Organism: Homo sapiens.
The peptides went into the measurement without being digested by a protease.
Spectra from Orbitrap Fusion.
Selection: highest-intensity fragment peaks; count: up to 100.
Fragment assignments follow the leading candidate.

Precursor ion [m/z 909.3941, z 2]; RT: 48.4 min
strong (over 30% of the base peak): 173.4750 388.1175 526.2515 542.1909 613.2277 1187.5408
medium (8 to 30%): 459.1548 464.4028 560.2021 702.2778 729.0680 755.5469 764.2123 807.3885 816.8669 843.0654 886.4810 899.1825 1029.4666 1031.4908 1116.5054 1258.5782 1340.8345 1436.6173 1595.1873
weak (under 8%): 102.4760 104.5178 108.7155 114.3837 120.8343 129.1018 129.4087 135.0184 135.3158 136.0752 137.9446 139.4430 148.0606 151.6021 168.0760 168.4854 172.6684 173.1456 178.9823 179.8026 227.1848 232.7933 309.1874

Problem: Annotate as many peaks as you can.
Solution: [(148.0606, "y1+"), (526.2515, "y4+"), (1029.4666, "y9+"), (1116.5054, "y10+"), (1187.5408, "y11+"), (1258.5782, "y12+"), (388.1175, "b3+"), (459.1548, "b4+"), (560.2021, "b5+"), (702.2778, "b7+"), (542.1909, "b5-H2O+"), (613.2277, "b6-H2O+"), (136.0752, "immonium Y")]

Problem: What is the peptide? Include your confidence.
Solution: (pyro)-QEM(ox)ATAASSSSLEKSYE (0.99)